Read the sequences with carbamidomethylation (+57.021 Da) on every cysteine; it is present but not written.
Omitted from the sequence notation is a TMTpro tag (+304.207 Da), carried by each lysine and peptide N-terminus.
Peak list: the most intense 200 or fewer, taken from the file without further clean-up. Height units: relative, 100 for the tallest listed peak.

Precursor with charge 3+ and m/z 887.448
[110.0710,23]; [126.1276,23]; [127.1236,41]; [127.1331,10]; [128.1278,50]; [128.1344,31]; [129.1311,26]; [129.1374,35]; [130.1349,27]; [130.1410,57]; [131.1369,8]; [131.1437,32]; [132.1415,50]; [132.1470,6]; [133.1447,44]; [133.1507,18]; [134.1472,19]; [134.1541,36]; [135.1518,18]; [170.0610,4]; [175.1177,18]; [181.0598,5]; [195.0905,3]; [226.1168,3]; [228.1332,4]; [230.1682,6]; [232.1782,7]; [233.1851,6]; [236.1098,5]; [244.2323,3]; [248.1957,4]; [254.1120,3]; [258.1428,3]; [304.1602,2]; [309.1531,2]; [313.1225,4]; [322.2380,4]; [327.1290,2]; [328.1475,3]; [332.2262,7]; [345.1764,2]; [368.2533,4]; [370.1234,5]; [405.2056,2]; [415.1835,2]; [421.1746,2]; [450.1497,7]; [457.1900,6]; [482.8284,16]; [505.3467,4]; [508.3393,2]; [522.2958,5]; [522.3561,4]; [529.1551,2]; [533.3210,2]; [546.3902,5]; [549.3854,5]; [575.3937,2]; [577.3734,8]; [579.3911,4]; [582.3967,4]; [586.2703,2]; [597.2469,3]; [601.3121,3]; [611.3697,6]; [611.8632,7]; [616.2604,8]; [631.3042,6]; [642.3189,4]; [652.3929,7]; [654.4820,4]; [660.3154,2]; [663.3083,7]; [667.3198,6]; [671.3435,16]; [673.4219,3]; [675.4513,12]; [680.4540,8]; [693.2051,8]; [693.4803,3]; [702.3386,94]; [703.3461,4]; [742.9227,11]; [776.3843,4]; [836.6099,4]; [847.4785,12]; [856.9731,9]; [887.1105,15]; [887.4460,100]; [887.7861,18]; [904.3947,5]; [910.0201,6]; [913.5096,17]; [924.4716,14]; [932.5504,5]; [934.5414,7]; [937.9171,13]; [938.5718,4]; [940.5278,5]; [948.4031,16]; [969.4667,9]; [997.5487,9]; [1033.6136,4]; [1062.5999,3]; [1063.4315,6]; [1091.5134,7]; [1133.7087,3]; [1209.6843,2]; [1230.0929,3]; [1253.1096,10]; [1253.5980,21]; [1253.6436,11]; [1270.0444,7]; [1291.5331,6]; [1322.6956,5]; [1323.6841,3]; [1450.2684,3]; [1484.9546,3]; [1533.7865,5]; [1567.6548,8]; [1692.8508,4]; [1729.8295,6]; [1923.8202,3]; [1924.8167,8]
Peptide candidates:
  KVQEEFDIDMDAPETER [99%]
Mods: only the fixed ones | Calculated mass: 2659.3296 Da | Share of listed intensity explained: 63% | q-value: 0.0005 | Stretches of unproven order: V2-Q3, M10-D11, P13-E14
Identified fragments:
mz,ion
887.4460,precursor+++
702.3386,y(6)
130.1410,reporter
132.1415,reporter
128.1278,reporter
133.1447,reporter
127.1236,reporter
134.1541,reporter
129.1374,reporter
131.1437,reporter
128.1344,reporter
130.1349,reporter
129.1311,reporter
126.1276,reporter
134.1472,reporter
133.1507,reporter
135.1518,reporter
175.1177,y(1)
887.7861,precursor+++ isotope
482.8284,b(3)++
948.4031,y(8)
742.9227,b(7)++
127.1331,reporter
856.9731,b(9)++
131.1369,reporter
1567.6548,y(13)
611.8632,b(5)++
1063.4315,y(9)
457.1900,PETE internal
631.3042,y(5)
1291.5331,y(11)
132.1470,reporter
703.3461,y(6) isotope
1923.8202,y(16)
328.1475,PET internal
405.2056,y(3)
304.1602,y(2)

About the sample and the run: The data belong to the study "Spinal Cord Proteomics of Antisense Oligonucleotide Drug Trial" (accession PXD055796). Source organism: Homo sapiens. Recorded for this sample: run type: fraction series; material: spinal cord tissue; extract: high-pH reversed-phase peptide fraction; fraction: 49. The proteins were cleaved with trypsin. Fragment spectra were generated by HCD and measured on Orbitrap Astral.